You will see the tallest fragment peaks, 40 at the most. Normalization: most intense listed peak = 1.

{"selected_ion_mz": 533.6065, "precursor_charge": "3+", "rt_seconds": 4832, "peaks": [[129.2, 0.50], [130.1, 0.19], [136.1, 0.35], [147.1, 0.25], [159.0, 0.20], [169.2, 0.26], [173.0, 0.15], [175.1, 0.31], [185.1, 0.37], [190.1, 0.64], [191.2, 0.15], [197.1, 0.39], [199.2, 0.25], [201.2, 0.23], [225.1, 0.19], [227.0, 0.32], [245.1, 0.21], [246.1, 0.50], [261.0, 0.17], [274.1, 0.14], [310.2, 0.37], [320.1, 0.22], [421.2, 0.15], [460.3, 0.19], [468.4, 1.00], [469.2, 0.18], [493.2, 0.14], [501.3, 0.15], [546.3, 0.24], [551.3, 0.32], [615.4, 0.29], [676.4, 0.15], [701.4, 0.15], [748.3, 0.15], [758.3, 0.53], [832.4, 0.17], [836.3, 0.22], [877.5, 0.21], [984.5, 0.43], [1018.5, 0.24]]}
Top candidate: KLLLM(+15.99)PEGFDEYK (99%)
Mods: oxidation on M5; Precursor error: -5.3 ppm; Share of listed intensity explained: 40%; Bonds covered: 6 of 12; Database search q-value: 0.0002; Source protein: GST N-terminal domain-containing protein (AB1Y20_001968, A0AB34J7R3); Species: Prymnesium parvum; Order taken from the database: K1-L4, P6-E7, F9-E11
Explained peaks:
- b4+, 468.4
- y6+, 758.3
- y1-H2O+, 129.2
- y8+, 984.5
- y2+, 310.2
- imm. Y, 136.1
- b5+, 615.4
- y1+, 147.1
- b2-NH3+, 225.1
- b4+ M+1, 469.2
- y3-H2O+ or b7++, 421.2
- y5+, 701.4
- y8++, 493.2

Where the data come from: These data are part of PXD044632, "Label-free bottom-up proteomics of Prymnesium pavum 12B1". Derived from Prymnesium parvum. Experimental condition: strain: 12B1; material: lyophilized cell pellet; extract: tryptic peptides (urea/SDS lysate). Cleavage enzyme: trypsin. Precursors were fragmented using HCD; instrument: Orbitrap Fusion. Expect fragment mass errors of up to 0.5 m/z.